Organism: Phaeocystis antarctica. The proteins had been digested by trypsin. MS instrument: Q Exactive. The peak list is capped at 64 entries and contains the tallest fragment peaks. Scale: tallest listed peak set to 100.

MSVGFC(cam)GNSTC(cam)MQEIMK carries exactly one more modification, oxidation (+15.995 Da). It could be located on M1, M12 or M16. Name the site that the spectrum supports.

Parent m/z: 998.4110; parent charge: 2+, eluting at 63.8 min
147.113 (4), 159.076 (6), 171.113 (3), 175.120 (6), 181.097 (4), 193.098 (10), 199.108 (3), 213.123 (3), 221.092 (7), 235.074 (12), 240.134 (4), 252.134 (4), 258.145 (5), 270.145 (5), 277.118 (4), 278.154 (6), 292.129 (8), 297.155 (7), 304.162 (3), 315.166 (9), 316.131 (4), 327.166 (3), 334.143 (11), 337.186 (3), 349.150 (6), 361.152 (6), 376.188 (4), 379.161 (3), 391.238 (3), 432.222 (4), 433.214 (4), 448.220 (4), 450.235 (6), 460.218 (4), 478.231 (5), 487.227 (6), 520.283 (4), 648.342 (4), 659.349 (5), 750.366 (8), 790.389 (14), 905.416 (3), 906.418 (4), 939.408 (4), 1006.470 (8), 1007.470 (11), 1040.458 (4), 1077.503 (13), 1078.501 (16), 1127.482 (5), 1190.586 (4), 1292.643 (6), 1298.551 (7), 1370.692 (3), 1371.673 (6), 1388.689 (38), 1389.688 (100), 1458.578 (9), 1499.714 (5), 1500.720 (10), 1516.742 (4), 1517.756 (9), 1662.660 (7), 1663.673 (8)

Supporting ion data: b2 at 235.074, b3 at 334.143 and y12 at 1458.578. Fit: M1, not M12. With the modification on M1 there is a fit to b2 at 235.074, b3 at 334.143 and y12 at 1458.578; with it on M16 there is not. M1 is the site: M(ox)SVGFC(cam)GNSTC(cam)MQEIMK.

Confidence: 99%
Fragment ions:
y1 147.11
y2 278.15
y3 391.24
y4 520.28
y5 648.34
y7 939.41
y8 1040.46
y9 1127.48
y11 1298.55
y12 1458.58
y14 1662.66
b2 235.07
b3 334.14
b3-CH4SO 270.15
b3-H2O 316.13
b4-CH4SO 327.17
y14 isotope 1663.67